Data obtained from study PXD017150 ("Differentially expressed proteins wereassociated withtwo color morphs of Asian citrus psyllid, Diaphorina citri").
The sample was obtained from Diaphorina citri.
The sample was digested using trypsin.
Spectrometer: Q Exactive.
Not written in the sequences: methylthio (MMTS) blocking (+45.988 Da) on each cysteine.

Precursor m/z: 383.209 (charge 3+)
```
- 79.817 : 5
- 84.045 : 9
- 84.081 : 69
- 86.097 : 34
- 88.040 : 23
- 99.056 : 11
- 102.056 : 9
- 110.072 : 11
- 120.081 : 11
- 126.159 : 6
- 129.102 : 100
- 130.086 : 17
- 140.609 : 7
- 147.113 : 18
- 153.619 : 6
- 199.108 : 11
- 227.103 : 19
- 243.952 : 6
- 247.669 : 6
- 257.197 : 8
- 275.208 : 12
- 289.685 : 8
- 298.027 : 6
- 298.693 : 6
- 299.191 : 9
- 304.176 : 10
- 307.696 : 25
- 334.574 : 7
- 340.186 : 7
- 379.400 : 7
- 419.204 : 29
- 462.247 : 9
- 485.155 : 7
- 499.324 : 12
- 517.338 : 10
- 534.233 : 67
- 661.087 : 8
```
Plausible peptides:
1. RFDDPEIKK (99%)
Mods: none
Protein match: Heat shock 70 kDa protein cognate 5 isoform X1 (LOC103513529, A0A1S4EGT6)
Position in protein: 131-139
Protein's organism: Diaphorina citri
Residues whose order the peaks leave open: R1-F2, E6-I7
Assignments:
129.102 → y1-H2O
84.081 → imm(K-NH3)
534.233 → b4
86.097 → imm(L/I)
419.204 → b3
307.696 → y5²⁺
88.040 → imm(D)
227.103 → internal-PE
147.113 → y1
130.086 → y1-NH3
499.324 → y4-H2O
275.208 → y2
199.108 → internal-PE-CO
120.081 → imm(F)
304.176 → b2
517.338 → y4
84.045 → imm(E-H2O)
102.056 → imm(E)
257.197 → y2-H2O
340.186 → internal-PEI
298.693 → y5-H2O²⁺